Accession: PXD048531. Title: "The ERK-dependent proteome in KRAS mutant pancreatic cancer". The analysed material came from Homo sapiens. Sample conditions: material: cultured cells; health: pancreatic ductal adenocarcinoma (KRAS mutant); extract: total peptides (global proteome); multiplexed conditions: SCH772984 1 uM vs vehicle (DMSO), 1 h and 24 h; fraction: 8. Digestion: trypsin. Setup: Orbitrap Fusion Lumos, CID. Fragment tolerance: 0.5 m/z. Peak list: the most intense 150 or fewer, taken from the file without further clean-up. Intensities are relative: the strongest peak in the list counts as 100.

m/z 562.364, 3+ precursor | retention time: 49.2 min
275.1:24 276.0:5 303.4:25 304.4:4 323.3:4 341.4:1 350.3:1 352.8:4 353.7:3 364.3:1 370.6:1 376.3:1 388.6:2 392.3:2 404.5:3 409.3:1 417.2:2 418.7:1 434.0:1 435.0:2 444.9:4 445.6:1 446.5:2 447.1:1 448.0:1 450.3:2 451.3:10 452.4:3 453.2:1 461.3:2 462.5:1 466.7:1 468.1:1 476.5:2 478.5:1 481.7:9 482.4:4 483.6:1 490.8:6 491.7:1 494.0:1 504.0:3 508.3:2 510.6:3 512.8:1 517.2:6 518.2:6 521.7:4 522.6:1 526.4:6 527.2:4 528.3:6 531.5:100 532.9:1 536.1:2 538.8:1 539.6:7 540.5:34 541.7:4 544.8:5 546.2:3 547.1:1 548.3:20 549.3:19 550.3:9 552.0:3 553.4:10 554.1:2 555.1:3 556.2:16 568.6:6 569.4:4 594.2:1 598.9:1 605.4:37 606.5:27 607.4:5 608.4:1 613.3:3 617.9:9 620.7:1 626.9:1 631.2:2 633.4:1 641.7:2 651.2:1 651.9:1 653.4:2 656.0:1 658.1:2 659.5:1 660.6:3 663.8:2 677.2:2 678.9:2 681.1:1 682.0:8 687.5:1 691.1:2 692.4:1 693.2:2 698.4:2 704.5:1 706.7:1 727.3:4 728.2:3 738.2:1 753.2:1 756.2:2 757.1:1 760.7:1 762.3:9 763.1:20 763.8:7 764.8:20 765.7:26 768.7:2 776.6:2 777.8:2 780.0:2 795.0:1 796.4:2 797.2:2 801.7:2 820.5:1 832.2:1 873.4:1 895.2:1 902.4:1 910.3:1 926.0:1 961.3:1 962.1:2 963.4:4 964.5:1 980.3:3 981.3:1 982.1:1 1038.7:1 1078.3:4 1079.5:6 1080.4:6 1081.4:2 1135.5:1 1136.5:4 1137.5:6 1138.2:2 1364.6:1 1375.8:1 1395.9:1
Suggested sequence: [TMTpro]-FPGIFIRVK[TMTpro]
Assignment confidence: 55%
Alternative assignments: [TMTpro]-AK[TMTpro]LTDPK[TMTpro] (confidence 10%)
Different peptides fit this precursor.
Observed mass: 1684.070 Da
Fragment matches for the first candidate: 451.3 -> y1, 550.3 -> y2, 540.5 -> y6 2+, 531.5 -> y6-H2O 2+, 481.7 -> b6-H2O 2+ or b6-NH3 2+, 556.2 -> precursor-H2O 3+